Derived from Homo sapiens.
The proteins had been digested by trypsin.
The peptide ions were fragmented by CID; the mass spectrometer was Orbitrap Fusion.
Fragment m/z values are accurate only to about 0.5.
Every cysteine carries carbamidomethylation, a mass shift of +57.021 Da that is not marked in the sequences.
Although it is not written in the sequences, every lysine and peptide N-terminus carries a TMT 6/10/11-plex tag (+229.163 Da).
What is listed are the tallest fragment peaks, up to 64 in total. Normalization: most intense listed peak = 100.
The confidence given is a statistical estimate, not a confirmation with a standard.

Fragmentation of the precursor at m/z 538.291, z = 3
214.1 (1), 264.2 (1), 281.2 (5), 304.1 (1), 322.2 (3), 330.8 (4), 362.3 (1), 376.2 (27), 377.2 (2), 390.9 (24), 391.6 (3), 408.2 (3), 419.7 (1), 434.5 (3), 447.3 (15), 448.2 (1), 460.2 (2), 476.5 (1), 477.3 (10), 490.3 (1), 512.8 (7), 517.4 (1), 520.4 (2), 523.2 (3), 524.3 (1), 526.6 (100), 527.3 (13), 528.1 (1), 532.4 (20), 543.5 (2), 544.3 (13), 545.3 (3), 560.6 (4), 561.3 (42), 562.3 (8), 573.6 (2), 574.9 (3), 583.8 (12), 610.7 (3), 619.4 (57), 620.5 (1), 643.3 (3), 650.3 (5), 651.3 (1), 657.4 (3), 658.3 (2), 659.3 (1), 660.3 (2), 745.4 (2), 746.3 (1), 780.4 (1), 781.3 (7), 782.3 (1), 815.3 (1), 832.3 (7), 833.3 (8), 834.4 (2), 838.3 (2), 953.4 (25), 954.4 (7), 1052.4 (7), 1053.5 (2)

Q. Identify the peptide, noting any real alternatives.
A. LFCMGDVNAK
Est. probability: 99%
Close rivals: none found

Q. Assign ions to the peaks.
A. 281.2 y3 2+ | 330.8 y4 2+ | 376.2 y1 | 377.2 y1 isotope | 447.3 y2 | 448.2 y2 isotope | 477.3 b6 2+ | 526.6 b7 2+ | 532.4 precursor-H2O 3+ | 544.3 y3-NH3 | 545.3 y3-NH3 isotope | 561.3 y3 | 574.9 b8-H2O 2+ | 583.8 b8 2+ | 619.4 b9 2+ | 643.3 y4-NH3 | 650.3 b3 | 651.3 b3 isotope | 781.3 b4 | 782.3 b4 isotope | 832.3 y6 | 953.4 b6 | 954.4 b6 isotope | 1052.4 b7 | 1053.5 b7 isotope

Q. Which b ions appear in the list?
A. b3, b4, b6, b7, b8 and b9.

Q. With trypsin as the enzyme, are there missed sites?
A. Missed cleavages: none.

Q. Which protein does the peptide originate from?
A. KN motif and ankyrin repeat domain-containing protein 3 (KANK3, Q6NY19), residues 682 to 691.

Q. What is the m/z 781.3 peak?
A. mz=781.3; ion=b4; description=the first 4 residues (LFCM), charge 1+